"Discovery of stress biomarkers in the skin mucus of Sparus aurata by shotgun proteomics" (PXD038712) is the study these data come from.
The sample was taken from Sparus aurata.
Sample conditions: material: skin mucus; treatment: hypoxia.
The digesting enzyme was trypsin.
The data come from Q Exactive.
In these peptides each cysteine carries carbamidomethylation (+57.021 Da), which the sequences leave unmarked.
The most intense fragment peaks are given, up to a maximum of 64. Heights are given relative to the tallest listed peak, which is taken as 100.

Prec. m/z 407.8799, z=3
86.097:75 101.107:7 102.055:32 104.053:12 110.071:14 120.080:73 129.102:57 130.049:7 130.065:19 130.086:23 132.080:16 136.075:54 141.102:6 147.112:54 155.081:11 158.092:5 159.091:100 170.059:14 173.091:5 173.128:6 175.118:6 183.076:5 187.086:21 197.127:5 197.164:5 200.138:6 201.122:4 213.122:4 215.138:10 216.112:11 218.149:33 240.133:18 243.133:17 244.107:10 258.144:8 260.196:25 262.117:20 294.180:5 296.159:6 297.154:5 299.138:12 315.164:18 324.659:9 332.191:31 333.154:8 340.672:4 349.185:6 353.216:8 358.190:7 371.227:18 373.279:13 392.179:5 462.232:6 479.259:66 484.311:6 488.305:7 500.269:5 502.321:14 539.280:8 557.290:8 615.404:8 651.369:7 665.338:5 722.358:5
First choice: KELEGWFNAK
Probability correct: 99%
Peaks accounted for: 86.097 -> immonium L/I; 101.107 -> a1; 102.055 -> immonium E; 120.080 -> immonium F; 129.102 -> y1-H2O; 130.086 -> y1-NH3; 147.112 -> y1; 159.091 -> immonium W; 200.138 -> y2-H2O; 201.122 -> y2-NH3; 215.138 -> int EL-CO; 216.112 -> int GW-CO; 218.149 -> y2; 240.133 -> y4++; 243.133 -> int EL; 244.107 -> int GW; 258.144 -> b2; 262.117 -> int FN; 315.164 -> y3-NH3; 324.659 -> y5-NH3++; 332.191 -> y3; 333.154 -> int FNA; 353.216 -> b3-H2O; 371.227 -> b3; 462.232 -> y4-NH3; 479.259 -> y4; 500.269 -> b4; 539.280 -> b5-H2O; 557.290 -> b5; 665.338 -> y5; 722.358 -> y6